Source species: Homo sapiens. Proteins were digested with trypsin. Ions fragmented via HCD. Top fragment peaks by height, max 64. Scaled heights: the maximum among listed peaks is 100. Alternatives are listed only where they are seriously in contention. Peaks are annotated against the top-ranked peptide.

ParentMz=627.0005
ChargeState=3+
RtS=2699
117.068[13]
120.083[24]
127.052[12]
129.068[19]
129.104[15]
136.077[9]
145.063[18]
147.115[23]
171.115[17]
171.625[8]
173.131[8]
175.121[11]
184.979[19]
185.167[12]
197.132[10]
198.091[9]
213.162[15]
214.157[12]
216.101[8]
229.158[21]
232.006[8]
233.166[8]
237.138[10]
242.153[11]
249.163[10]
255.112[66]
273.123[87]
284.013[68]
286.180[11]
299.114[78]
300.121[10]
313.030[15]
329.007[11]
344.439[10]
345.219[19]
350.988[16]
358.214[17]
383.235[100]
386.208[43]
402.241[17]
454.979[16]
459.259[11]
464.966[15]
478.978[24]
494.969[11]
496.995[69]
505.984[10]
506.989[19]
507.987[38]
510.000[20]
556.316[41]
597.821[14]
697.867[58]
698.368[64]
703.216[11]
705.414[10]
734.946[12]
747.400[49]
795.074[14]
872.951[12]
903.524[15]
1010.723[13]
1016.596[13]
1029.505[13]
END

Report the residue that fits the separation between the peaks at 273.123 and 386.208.
The spacing comes out at 113.085. That corresponds to leucine or isoleucine (L/I), residue mass 113.084.

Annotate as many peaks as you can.
147.115	y1
345.219	y3
402.241	y4
459.259	y5
597.821	y11²⁺
697.867	y13²⁺
747.400	y14²⁺
145.063	b2
273.123	b3
386.208	b4
556.316	b6
129.104	y1-H2O
127.052	b2-H2O
255.112	b3-H2O
117.068	a2
358.214	a4
120.083	Imm-F
698.368	y13²⁺+i

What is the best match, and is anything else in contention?
#1 GSQLVAESFFRTPGGPTK, probability 0.99

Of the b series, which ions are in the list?
b2, b3, b4 and b6.

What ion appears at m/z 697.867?
The ion y13²⁺ gives the peak at m/z 697.867; it corresponds to the last 13 residues (AESFFRTPGGPTK), charge 2+.

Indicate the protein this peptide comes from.
Transcription factor E2F8 (E2F8, A0AVK6), residues 815 to 832.

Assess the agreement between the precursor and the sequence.
Using the theoretical m/z of 626.9951, one obtains an error of +8.6 ppm.